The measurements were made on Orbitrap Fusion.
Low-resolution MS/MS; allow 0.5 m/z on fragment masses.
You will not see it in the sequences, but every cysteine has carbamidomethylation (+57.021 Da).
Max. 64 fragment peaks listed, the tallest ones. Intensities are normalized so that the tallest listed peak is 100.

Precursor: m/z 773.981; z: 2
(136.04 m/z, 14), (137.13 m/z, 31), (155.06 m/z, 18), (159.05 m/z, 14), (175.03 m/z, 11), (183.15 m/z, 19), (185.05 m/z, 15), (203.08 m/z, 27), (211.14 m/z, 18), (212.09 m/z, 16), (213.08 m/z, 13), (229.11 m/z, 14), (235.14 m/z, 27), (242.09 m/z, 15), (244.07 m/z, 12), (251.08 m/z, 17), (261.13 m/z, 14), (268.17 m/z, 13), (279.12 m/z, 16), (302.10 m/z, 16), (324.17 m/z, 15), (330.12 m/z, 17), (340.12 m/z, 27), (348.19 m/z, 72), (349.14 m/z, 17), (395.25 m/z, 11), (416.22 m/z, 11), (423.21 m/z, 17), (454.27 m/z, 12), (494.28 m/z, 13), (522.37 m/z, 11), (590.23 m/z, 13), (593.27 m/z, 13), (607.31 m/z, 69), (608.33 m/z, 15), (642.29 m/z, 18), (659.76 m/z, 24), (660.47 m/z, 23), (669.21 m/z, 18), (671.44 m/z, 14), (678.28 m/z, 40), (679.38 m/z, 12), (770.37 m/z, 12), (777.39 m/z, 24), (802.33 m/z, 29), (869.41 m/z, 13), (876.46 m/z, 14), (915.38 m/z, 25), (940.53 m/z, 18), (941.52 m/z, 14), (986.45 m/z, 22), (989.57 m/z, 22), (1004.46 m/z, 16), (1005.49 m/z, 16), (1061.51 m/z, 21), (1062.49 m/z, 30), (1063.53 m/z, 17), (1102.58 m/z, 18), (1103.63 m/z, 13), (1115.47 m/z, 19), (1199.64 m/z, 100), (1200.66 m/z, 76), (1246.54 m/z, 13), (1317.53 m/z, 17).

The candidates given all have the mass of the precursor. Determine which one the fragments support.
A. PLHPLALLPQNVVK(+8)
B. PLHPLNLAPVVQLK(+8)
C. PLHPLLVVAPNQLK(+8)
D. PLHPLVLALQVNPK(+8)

Answer: C, PLHPLLVVAPNQLK(+8). How many b and y ions match? 7 for A, 8 for B, 16 for C and 10 for D.

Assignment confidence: confident, 99%
Peak annotations:
137.13 → y1-H2O
155.06 → y1
183.15 → a2
211.14 → b2
251.08 → y2-NH3
268.17 → y2
330.12 → b3-H2O
348.19 → b3
590.23 → y5-NH3
607.31 → y5
608.33 → y5 iso1
671.44 → b6
678.28 → y6
679.38 → y6 iso1
770.37 → b7
777.39 → y7
869.41 → b8
876.46 → y8
940.53 → b9
989.57 → y9
1102.58 → y10
1103.63 → y10 iso1
1199.64 → y11
1200.66 → y11 iso1